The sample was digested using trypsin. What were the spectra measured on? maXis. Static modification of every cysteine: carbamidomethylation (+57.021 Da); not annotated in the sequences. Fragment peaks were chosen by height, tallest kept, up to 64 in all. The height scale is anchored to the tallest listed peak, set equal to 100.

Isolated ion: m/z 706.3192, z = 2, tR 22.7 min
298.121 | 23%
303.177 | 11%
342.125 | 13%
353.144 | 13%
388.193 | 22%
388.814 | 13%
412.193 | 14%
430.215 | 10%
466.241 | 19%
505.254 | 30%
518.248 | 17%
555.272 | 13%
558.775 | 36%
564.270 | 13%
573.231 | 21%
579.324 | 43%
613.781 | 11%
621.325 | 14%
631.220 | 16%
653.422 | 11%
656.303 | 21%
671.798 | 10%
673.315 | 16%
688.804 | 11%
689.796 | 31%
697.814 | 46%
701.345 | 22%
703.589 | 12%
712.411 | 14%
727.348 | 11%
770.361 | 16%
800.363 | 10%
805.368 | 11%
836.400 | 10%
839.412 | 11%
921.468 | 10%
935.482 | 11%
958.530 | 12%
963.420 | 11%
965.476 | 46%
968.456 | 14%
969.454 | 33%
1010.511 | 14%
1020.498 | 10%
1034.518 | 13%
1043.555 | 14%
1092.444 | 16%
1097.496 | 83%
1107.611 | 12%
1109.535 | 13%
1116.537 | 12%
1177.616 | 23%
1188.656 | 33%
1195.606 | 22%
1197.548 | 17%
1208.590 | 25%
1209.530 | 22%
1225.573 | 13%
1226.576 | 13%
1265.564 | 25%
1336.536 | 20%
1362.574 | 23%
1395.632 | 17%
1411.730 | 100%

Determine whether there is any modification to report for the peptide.
Modifications to report: none.

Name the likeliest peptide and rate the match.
{"WQEEMELYRQ": 0.99}

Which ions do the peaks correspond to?
1097.496	y8
697.814	precursor-NH3^2+
579.324	y4
1265.564	b9
298.121	b2-NH3
573.231	b4
466.241	y3
1092.444	b8-NH3
968.456	y7
1226.576	y9 13C
1225.573	y9
303.177	y2
839.412	y6